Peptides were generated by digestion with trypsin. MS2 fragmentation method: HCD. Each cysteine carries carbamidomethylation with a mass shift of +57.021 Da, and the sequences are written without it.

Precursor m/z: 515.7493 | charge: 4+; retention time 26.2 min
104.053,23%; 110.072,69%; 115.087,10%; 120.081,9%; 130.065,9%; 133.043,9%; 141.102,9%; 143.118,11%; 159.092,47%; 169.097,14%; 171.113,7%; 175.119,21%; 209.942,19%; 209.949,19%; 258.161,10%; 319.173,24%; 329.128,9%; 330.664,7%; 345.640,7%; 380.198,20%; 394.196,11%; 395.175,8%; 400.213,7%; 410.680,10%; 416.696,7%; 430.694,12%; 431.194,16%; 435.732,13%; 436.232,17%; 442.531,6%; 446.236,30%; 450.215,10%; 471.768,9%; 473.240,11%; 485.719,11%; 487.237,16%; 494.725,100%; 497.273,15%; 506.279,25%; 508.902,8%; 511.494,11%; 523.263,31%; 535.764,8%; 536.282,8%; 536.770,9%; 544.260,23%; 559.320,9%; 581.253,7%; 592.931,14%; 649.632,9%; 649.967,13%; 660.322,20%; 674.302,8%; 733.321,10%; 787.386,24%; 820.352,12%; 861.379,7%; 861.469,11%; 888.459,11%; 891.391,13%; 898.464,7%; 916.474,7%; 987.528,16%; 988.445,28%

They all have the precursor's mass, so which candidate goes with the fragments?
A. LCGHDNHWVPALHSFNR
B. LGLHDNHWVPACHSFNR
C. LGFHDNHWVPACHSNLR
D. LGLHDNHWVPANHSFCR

B; LGLHDNHWVPACHSFNR. b and y ions matched: 6 for A, 20 for B, 3 for C and 16 for D.

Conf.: 99%
Assignments: {"175.119": "y(1)", "436.232": "y(3)", "523.263": "y(4)", "660.322": "y(5)", "330.664": "y(5)++", "820.352": "y(6)", "410.680": "y(6)++", "891.391": "y(7)", "988.445": "y(8)", "494.725": "y(8)++", "544.260": "y(9)++", "508.902": "y(12)+++", "592.931": "y(14)+++", "649.632": "y(16)+++", "171.113": "b(2)", "536.282": "b(5)", "787.386": "b(7)", "394.196": "b(7)++", "487.237": "b(8)++", "536.770": "b(9)++", "485.719": "y(8)-H2O++", "143.118": "a(2)", "511.494": "precursor-NH3++++", "141.102": "int(PA-CO)", "169.097": "int(PA)", "329.128": "int(PAC)", "110.072": "immonium H", "120.081": "immonium F", "133.043": "immonium C(cam)", "159.092": "immonium W", "649.967": "y(16)+++ 13C"}